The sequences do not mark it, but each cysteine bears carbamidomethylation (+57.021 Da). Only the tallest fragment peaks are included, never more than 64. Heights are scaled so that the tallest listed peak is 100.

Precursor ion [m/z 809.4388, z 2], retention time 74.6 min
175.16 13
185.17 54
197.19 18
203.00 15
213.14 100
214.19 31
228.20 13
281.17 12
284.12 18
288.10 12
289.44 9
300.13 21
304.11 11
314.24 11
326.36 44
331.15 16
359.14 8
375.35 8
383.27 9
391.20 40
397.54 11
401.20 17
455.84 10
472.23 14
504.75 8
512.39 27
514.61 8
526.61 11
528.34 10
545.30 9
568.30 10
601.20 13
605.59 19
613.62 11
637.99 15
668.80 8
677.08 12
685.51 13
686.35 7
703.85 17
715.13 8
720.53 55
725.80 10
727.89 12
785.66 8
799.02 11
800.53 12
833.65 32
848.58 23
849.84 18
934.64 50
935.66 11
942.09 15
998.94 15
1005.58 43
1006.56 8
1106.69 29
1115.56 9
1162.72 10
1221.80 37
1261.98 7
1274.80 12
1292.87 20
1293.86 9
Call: LVLADTATLDTLSER
Confidence: secure, 99%
Close rivals: none
Formula: C69H120N18O26; Theoretical neutral mass: 1616.8621 Da; Mass error: +0.6 ppm; Bond coverage: 12 of 14; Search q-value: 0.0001; Taxon: Methylorubrum extorquens; Observed mass: 1616.863 Da; Residues whose order the peaks leave open: L1-V2, T11-L12
Assignments: 175.16 (y(1)) | 185.17 (a(2)) | 213.14 (b(2)) | 304.11 (y(2)) | 326.36 (b(3)) | 391.20 (y(3)) | 397.54 (b(4)) | 512.39 (b(5)) | 605.59 (y(5)) | 613.62 (b(6)) | 720.53 (y(6)) | 785.66 (b(8)) | 800.53 (prec-H2O 2+) | 833.65 (y(7)) | 934.64 (y(8)) | 935.66 (y(8) isotope) | 1005.58 (y(9)) | 1006.56 (y(9) isotope) | 1106.69 (y(10)) | 1221.80 (y(11)) | 1274.80 (y(12)-H2O) | 1292.87 (y(12)) | 1293.86 (y(12) isotope)

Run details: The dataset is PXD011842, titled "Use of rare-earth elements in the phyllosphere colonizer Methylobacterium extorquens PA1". Sample source (organism): Methylorubrum extorquens PA1. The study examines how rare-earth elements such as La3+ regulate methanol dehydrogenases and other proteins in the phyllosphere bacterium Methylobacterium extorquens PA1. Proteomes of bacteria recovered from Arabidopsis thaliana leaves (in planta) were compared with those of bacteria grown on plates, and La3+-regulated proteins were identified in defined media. Sample conditions: strain: PA1; material: bacterial cells. Enzyme used for proteolysis: trypsin. These are HCD spectra acquired on Orbitrap Fusion. Fragment tolerance: 0.5 m/z.